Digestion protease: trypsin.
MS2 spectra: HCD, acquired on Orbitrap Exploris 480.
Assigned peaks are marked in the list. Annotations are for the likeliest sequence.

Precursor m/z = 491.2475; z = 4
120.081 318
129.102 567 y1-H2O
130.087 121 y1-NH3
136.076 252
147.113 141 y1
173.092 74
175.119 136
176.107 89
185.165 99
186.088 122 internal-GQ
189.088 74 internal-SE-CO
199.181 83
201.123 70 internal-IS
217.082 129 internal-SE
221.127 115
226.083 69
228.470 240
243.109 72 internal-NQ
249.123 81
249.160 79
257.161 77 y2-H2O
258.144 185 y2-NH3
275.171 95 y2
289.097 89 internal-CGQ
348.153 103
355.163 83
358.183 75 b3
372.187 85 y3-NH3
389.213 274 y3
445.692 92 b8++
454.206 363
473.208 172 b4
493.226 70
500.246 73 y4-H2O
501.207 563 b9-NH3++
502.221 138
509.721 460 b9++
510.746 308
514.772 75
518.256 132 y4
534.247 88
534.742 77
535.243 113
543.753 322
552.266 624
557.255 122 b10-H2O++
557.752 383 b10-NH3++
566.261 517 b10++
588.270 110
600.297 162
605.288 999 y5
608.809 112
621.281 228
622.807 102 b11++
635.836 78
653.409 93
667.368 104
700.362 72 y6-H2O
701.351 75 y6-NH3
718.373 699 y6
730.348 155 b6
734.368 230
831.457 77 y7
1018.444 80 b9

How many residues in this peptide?
The peptide has 17 residues.

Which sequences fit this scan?
1. SNRDKECGQLLISENQK: 99%

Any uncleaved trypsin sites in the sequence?
Yes, 2; the enzyme did not cut after R3 and K5.

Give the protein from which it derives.
PHD finger protein 6 (PHF6, Q8IWS0), residues 22 to 38.

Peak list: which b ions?
b3, b4, b6, b8, b9, b10 and b11.

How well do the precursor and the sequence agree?
The expected m/z is 491.2482, making the error -1.4 ppm.